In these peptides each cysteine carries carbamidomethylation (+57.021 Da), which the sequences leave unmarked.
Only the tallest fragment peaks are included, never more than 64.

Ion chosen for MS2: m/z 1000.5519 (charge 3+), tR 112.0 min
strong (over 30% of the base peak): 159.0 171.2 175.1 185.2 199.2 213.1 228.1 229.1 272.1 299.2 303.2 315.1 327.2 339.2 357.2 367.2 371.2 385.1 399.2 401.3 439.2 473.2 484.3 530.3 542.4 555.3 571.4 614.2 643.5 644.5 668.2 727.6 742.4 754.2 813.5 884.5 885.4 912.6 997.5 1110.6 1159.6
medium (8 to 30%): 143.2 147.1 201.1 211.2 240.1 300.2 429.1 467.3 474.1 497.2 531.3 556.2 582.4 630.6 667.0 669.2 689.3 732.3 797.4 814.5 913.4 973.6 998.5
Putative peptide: GLQPLLDELALIDAAPDADALAAVLGGLQR 0.90
Error: -0.0 ppm
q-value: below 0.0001
Source protein: PgPepO oligopeptidase Metallo peptidase MEROPS family M13 (MSMEI_0227, I7FCS2)
Protein positions: 106-135
Order not shown by the fragments: G1-L2, P4-L11, I12-A20, G27-L28
Explained peaks: 530.3 is y5, 643.5 is y6, 884.5 is y9, 813.5 is y8, 175.1 is y1, 473.2 is y4, 742.4 is y7, 997.5 is y10, 171.2 is b2, 644.5 is y6 13C, 299.2 is b3, 885.4 is y9 13C, 303.2 is y2, 582.4 is b11++, 814.5 is y8 13C, 998.5 is y10 13C, 143.2 is a2, 531.3 is y5 13C

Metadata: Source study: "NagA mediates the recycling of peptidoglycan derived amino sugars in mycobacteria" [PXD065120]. organism=Mycolicibacterium smegmatis. Sample conditions: material: whole cells; medium: Middlebrook 7H9; time: mid-exponential phase (OD600 0.8); genotype: nagA deletion mutant. The digest was prepared with trypsin. Instrument: Orbitrap Fusion. Expect fragment mass errors of up to 0.5 m/z.